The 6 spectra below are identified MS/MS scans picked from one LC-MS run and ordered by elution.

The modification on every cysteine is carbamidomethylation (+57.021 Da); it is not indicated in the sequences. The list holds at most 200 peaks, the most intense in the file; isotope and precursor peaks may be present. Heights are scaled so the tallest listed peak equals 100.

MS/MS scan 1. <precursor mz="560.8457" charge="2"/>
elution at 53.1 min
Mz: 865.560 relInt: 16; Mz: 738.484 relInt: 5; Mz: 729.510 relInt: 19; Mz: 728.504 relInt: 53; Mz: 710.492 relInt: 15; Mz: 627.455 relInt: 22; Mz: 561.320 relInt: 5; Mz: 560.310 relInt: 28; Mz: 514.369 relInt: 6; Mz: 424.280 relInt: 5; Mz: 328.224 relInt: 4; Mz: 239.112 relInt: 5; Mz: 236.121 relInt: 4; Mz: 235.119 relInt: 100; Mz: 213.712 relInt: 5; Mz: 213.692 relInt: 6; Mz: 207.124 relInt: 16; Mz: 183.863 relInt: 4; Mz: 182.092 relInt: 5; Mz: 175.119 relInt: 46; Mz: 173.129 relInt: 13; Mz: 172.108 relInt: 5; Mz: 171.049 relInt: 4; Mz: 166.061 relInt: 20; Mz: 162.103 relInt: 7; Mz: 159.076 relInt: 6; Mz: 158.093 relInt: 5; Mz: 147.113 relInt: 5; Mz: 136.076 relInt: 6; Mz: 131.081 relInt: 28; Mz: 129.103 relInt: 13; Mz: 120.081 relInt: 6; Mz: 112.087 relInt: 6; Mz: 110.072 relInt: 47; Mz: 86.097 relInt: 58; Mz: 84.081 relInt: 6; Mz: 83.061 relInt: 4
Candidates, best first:
1) SAPHTLILLR | high
Explained intensity: 76%
Precursor neutral mass: 1119.677 Da
Annotated peaks:
- y1, 175.119
- y4, 514.369
- y5, 627.455
- y6, 728.504
- y7, 865.560
- b2, 159.076
- y1-NH3, 158.093
- y6-H2O, 710.492
- y7-H2O(2+), 424.280
- a2, 131.081
- internal PH-CO, 207.124
- internal PH, 235.119
- internal HT, 239.112
- internal TLI, 328.224
- imm(L/I), 86.097
- imm(H), 110.072
- imm(R-NH3), 112.087
- internal PH+i, 236.121
- y6+i, 729.510

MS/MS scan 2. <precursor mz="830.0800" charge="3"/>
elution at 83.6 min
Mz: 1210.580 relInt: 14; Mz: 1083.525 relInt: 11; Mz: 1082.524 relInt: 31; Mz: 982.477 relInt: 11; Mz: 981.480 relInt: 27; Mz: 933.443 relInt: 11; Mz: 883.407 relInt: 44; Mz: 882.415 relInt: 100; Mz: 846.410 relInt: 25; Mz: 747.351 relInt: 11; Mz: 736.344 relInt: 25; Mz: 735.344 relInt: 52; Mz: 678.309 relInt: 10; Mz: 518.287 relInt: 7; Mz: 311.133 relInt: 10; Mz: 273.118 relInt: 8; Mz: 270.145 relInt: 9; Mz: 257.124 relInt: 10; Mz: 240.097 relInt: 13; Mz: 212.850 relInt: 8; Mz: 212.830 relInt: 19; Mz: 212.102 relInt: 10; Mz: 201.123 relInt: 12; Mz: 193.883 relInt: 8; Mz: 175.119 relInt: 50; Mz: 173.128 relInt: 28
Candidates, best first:
1) QQALDHAVSISGAGATVFGCTLER | fairly high
Explained intensity: 81%
Precursor neutral mass: 2487.218 Da
Annotated peaks:
- y1, 175.119
- y4, 518.287
- y6, 735.344
- y7, 882.415
- y8, 981.480
- y9, 1082.524
- y11, 1210.580
- b2, 257.124
- b2-NH3, 240.097
- b3-NH3, 311.133
- b7-NH3, 747.351
- b8-NH3, 846.410
- b9-NH3, 933.443
- internal SI-CO, 173.128
- internal SI, 201.123
- internal SGAG, 273.118
- y6+i, 736.344
- y8+i, 982.477
- y9+i, 1083.525

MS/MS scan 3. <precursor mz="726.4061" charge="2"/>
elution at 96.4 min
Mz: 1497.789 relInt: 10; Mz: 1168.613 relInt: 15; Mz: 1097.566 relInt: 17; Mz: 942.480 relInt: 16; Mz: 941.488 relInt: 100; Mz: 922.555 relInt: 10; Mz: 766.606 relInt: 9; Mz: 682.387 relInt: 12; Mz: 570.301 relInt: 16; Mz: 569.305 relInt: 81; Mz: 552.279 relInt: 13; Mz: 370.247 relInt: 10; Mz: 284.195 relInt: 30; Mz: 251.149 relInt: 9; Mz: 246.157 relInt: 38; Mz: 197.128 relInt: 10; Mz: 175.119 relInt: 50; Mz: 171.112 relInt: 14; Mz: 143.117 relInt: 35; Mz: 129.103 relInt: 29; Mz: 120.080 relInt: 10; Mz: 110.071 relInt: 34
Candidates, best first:
1) GLLAGVGAMLPPEAR | high
Explained intensity: 71%
Precursor neutral mass: 1450.798 Da
Annotated peaks:
- y1, 175.119
- y2, 246.157
- y5, 569.305
- y6, 682.387
- y9, 941.488
- y11, 1097.566
- y12, 1168.613
- b2, 171.112
- b3, 284.195
- y5-NH3, 552.279
- a2, 143.117

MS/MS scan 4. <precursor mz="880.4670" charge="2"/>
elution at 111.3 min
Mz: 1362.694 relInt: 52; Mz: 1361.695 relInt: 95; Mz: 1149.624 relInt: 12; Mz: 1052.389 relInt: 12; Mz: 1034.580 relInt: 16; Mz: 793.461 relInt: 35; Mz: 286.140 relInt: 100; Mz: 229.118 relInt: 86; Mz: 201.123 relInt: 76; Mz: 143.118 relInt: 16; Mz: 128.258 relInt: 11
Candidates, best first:
1) DLGIPDDQLALYVATR | fairly high
Explained intensity: 93%
Precursor neutral mass: 1758.919 Da
Annotated peaks:
- y7, 793.461
- y9, 1034.580
- y10, 1149.624
- y12, 1361.695
- b2, 229.118
- b3, 286.140
- a2, 201.123
- y12+i, 1362.694

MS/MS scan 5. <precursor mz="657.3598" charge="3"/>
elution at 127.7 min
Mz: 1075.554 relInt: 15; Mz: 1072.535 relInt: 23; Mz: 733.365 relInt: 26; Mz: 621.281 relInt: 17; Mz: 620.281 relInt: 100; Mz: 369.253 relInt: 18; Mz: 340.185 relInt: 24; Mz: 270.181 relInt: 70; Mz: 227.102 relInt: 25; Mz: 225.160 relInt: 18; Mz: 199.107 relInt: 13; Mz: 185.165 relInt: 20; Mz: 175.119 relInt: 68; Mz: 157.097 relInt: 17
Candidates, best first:
1) GVLVISSELPELLGICDR | fairly high
Explained intensity: 88%
Precursor neutral mass: 1969.058 Da
Annotated peaks:
- y1, 175.119
- y5, 620.281
- y6, 733.365
- y9, 1072.535
- b2, 157.097
- b3, 270.181
- b4, 369.253
- internal PE-CO, 199.107
- internal PE, 227.102
- internal ELP, 340.185
- y5+i, 621.281

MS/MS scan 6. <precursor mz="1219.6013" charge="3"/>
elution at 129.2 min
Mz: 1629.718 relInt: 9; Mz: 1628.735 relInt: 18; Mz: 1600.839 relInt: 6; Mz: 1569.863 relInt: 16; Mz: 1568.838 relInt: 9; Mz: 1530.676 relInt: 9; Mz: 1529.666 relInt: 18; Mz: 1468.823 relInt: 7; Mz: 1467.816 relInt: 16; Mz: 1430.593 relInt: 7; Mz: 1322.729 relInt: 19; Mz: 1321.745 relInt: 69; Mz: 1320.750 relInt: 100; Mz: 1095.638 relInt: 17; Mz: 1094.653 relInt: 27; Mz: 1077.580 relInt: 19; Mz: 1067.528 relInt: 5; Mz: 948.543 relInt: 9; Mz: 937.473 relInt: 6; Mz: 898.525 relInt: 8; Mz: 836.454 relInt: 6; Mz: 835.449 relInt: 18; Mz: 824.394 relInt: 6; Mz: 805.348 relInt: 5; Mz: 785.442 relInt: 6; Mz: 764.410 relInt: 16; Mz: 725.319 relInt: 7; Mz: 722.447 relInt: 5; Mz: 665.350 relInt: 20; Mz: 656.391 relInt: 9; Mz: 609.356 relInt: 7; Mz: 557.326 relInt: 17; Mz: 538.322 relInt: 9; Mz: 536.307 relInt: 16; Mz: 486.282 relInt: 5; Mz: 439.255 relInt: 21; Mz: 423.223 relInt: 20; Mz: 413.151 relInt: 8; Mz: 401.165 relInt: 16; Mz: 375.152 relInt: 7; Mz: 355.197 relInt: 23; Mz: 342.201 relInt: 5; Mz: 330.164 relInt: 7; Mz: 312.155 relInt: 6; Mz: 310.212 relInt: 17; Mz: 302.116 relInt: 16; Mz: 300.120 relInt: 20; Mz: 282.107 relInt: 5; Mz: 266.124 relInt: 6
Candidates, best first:
1) DTTTGDTLSDSAHQVVLESMTFPEPVIEVAIEPK | fairly high
Explained intensity: 73%
Precursor neutral mass: 3655.782 Da
Annotated peaks:
- y4, 486.282
- y5, 557.326
- y6, 656.391
- y7, 785.442
- y8, 898.525
- y10, 1094.653
- y12, 1320.750
- y13, 1467.816
- y14, 1568.838
- b8, 805.348
- b14, 1430.593
- b15, 1529.666
- b16, 1628.735
- y3-H2O, 355.197
- b3-H2O, 300.120
- b4-H2O, 401.165
- internal HQ, 266.124
- internal PVI, 310.212
- internal DTL-H2O, 312.155
- internal DTL, 330.164
- internal VLE, 342.201
- internal TTGD, 375.152
- internal PEPV, 423.223
- internal EPVI, 439.255
- internal PEPVI, 536.307
- internal PVIEV, 538.322
- internal PVIEVA, 609.356
- internal PEPVIE, 665.350
- y12+i, 1321.745
- y13+i, 1468.823
- b15+i, 1530.676

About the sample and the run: Sample organism: Microbacterium sp. LEw-1055. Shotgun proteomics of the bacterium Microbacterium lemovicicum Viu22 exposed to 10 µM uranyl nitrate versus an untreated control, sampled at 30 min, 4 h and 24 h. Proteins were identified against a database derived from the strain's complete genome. Conditions of this sample: strain: Viu22. Proteins were digested with trypsin. The peptides were measured on Q Exactive HF.